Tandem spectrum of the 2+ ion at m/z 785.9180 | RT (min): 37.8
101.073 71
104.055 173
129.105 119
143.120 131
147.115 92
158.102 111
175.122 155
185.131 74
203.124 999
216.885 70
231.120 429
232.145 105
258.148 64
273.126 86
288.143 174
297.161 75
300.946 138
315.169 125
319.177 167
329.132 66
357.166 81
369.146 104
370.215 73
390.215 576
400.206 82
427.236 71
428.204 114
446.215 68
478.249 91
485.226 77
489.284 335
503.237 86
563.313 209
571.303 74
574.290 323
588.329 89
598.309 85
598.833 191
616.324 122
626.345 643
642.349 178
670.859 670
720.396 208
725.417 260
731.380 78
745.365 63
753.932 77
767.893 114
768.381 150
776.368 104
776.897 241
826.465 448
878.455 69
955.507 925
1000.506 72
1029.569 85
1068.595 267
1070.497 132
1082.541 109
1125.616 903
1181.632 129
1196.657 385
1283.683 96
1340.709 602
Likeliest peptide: MVGSAGIETVHVASGR (99%)
Monoisotopic mass: 1569.7933 Da
Intensity explained: 77%
Cleavages seen: 15 of 15
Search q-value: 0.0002
Taxon: Carnobacterium divergens
Neutral mass: 1569.821 Da
Stretches of unproven order: none
Peaks accounted for:
104.055 imm. M
175.122 y1
203.124 a2
231.120 b2
232.145 y2
258.148 int VAS
273.126 int GSAG
288.143 b3
315.169 int VGSA
319.177 y3
357.166 b4-18
390.215 y4
428.204 b5-18
446.215 b5
485.226 b6-18
489.284 y5
503.237 b6
563.313 y11^2
588.329 a7
598.309 b7-18
598.833 y12^2
616.324 b7
626.345 y6
642.349 y13^2
670.859 y14^2
720.396 y15^2
725.417 y7
745.365 b8
826.465 y8
955.507 y9
1068.595 y10
1082.541 b11
1125.616 y11
1196.657 y12
1283.683 y13
1340.709 y14

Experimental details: Experimental condition: material: bacterial cells; medium: meat simulation medium; time: exponential growth phase. Peptides were generated by digestion with trypsin. Setup: Q Exactive HF-X, HCD.